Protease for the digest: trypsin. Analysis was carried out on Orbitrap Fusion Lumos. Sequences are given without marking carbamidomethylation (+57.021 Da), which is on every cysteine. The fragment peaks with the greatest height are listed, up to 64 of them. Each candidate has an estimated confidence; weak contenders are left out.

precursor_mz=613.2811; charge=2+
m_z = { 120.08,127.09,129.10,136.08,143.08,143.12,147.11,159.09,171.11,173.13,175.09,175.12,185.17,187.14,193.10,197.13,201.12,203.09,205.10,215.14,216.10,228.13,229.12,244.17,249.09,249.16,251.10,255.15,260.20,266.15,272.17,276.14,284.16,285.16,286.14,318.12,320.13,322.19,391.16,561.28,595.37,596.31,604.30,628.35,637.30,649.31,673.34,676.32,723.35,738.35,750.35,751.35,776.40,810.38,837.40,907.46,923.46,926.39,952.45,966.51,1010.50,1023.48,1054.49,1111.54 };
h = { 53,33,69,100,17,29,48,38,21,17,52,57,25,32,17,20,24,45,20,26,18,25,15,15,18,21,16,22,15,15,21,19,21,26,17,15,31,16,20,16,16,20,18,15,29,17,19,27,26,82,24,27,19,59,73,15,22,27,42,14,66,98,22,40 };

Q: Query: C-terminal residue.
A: That is arginine (R).

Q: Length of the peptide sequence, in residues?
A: 11 residues in total.

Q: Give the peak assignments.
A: 175.12 -> y1 +R, 322.19 -> y2 +F, 637.30 -> y5 +GEE, 738.35 -> y6 +T, 837.40 -> y7 +V, 952.45 -> y8 +D, 1023.48 -> y9 +A, 203.09 -> b2 +AM, 175.09 -> a2, 318.12 -> internal MAD, 120.08 -> imm. F

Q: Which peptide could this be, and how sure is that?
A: AMADVTGEEFR 99%

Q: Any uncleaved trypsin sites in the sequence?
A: Count: 0.